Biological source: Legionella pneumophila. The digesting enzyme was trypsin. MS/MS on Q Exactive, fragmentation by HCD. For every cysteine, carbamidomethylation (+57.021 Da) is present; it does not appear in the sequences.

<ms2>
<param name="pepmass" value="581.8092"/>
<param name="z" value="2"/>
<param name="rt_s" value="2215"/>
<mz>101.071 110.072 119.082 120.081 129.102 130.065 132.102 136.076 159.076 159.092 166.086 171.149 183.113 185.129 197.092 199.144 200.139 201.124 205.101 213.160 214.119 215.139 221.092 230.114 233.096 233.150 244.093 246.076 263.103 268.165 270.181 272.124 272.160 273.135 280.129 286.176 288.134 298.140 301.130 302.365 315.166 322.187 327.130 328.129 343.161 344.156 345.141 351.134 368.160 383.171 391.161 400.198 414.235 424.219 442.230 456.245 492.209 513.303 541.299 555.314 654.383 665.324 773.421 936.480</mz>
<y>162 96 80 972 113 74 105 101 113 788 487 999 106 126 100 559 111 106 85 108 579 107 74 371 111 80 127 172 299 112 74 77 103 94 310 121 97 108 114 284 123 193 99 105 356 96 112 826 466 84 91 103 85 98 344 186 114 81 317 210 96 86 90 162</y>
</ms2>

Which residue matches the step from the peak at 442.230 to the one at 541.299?
Measured gap 99.069 versus residue mass 99.068: a match to valine (V).

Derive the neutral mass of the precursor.
In daltons, 1161.604, from (m/z − 1.00728) × 2.

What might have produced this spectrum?
VVAGDVITQNF (prob. 99%)

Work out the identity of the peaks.
101.071 is imm Q, 120.081 is imm F, 166.086 is y1, 171.149 is a2, 199.144 is b2, 244.093 is int AGD, 263.103 is y2-17, 270.181 is b3, 272.124 is int GDV, 280.129 is y2, 343.161 is int VAGD, 344.156 is int TQN, 391.161 is y3-17, 414.235 is a5, 424.219 is b5-18, 442.230 is b5, 492.209 is y4-17, 513.303 is a6, 541.299 is b6, 654.383 is b7

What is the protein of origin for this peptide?
Endolytic murein transglycosylase (mltG, A0AAN5KQW1), residues 106 to 116 (other genes whose proteins hold it: 1).

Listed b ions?
b2, b3, b5, b6 and b7.

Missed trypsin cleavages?
Zero missed sites.

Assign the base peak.
For m/z 171.149, the assignment is a2: the first 2 residues (VV), charge 1+, minus CO.